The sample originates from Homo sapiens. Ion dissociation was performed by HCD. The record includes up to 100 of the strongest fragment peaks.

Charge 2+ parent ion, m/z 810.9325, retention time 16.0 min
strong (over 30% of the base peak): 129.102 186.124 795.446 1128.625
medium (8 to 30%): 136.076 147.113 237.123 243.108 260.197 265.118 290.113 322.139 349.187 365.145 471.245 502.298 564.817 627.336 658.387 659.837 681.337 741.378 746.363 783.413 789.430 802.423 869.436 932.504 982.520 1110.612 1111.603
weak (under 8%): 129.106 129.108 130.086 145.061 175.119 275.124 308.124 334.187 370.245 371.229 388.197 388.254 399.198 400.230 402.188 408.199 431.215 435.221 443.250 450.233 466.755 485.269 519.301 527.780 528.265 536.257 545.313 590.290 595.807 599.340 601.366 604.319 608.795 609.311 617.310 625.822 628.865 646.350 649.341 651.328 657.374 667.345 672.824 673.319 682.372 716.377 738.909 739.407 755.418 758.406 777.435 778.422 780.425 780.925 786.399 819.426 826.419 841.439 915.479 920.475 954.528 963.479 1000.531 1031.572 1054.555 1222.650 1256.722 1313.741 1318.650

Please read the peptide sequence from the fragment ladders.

For the precursor at m/z 810.9325 in charge state 2+, the neutral mass is 1619.850 Da.

y-ion ladder, read starting at the C-terminus, from H2O plus a proton (19.018):
y1 147.113: +128.095 = K
y2 260.197: +113.084 = L/I
y3 388.254: +128.057 = Q
y4 502.298: +114.044 = N
y5 601.366: +99.068 = V
y6 658.387: +57.021 = G
y7 795.446: +137.059 = H
y8 932.504: +137.058 = H
y9 1031.572: +99.068 = V
y10 1128.625: +97.053 = P
y11 1256.722: +128.097 = K
y12 1313.741: +57.019 = G
Mass difference, last y ion to MH+: 307.12 = a gap consistent with C(+57.02) + F

b ions: N-terminus first, starting mass one proton (1.007):
b? 145.061: +144.054 = a gap consistent with G + S
b? 308.124: +163.063 = Y
b? 365.145: +57.021 = G
b? 590.290: +225.145 = a gap consistent with K + P
b? 826.419: +236.129 = a gap consistent with H + V
b? 963.479: +137.060 = H

These steps get as far as (144.054 Da)YGKPVHHGVNQLK, leaving the gaps open. Any L could be I.

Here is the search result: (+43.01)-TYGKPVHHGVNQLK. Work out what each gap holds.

(+43.01)-T accounts for the 144.054 gap (calc. 144.053).
The peptide's calculated mass is 1619.853 Da.

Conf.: 99%
Peaks accounted for: y1-H2O = 129.102, y1-NH3 = 130.086, imm Y = 136.076, b1 = 145.061, y1 = 147.113, internal GK = 186.124, internal NQ = 243.108, y2 = 260.197, internal HH = 275.124, b2-H2O = 290.113, b2 = 308.124, internal PVH = 334.187, internal YGK = 349.187, b3 = 365.145, y3-H2O = 370.245, y3-NH3 = 371.229, y3 = 388.254, internal GVNQ = 399.198, internal HGVN = 408.199, internal VHHG = 431.215, y8^2 = 466.755, internal PVHH = 471.245, y4-NH3 = 485.269, y4 = 502.298, internal PVHHG = 528.265, y10^2 = 564.817, b5 = 590.290, y5 = 601.366, b11-NH3^2 = 608.795, b11^2 = 617.310, internal PVHHGV = 627.336, y11^2 = 628.865, y12^2 = 657.374, y6 = 658.387, b12-NH3^2 = 672.824, b12^2 = 681.337, y13^2 = 738.909, y13^2 M+1 = 739.407, y7-NH3 = 778.422, y7 = 795.446, prec-NH3^2 = 802.423, b7 = 826.419, y8-NH3 = 915.479, y8 = 932.504, b8 = 963.479, y9 = 1031.572, y10-NH3 = 1111.603, y10 = 1128.625, y11 = 1256.722, y12 = 1313.741